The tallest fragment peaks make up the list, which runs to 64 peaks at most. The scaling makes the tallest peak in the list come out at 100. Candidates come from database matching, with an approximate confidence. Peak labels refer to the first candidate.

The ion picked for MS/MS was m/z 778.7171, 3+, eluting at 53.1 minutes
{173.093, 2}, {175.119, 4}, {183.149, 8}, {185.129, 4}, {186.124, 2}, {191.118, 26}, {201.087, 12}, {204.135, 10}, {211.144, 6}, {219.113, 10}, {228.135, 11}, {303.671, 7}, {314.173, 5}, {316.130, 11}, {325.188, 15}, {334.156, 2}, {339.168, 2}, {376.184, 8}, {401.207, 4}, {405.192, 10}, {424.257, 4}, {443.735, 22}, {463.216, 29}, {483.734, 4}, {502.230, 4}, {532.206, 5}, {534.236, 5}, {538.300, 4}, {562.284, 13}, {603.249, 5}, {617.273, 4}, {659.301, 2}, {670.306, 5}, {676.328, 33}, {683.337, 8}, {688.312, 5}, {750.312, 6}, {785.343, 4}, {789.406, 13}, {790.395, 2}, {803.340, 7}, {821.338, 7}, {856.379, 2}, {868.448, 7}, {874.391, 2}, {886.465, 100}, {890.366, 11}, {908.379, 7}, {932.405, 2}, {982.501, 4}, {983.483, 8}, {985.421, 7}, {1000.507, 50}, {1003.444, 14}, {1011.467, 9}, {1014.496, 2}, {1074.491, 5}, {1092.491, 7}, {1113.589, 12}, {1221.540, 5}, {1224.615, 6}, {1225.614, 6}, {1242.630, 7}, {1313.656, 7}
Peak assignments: 173.093 internal AE-CO | 183.149 internal PL-CO | 185.129 internal LA | 186.124 y2-H2O | 191.118 a2 | 201.087 internal AE | 204.135 y2 | 211.144 internal PL | 219.113 b2 | 228.135 internal IN | 314.173 internal LAE | 316.130 internal WE | 325.188 internal INP | 334.156 internal FW | 376.184 y4 | 405.192 b3 | 424.257 internal PLNV | 443.735 y9 2+ | 463.216 y5 | 532.206 internal WETD | 534.236 b4 | 562.284 y6 | 617.273 b5-H2O | 659.301 y7-NH3 | 676.328 y7 | 750.312 b6 | 789.406 y8 | 803.340 b7-H2O | 821.338 b7 | 868.448 y9-H2O | 886.465 y9 | 890.366 b8-H2O | 908.379 b8 | 982.501 y10-H2O | 983.483 y10-NH3 | 1000.507 y10 | 1003.444 b9-H2O | 1074.491 b10-H2O | 1092.491 b10 | 1113.589 y11 | 1221.540 b11 | 1224.615 y12-H2O | 1225.614 y12-NH3 | 1242.630 y12 | 1313.656 y13
Peptide matches:
1) AFWETDASLAEINPLNVSGDGK	99%
Mods: none | Share of listed intensity explained: 87% | Neutral mass: 2333.129 Da | Order not fixed by the main ion series: A1-F2, T5-D6, G19-D20, G21-K22

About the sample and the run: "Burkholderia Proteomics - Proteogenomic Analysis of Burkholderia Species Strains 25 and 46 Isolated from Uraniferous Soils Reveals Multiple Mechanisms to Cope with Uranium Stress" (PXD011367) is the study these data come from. Biological source: Burkholderia sp. H5.7(2011). The sample: strain: SRS-46; genome: SAMN08567954; material: cells; treatment: untreated (no uranium); dose: 0 µM uranium; time: 1 day; medium: 4 M medium with 0.04% yeast extract. Protease: trypsin. The measurements were made on Q Exactive.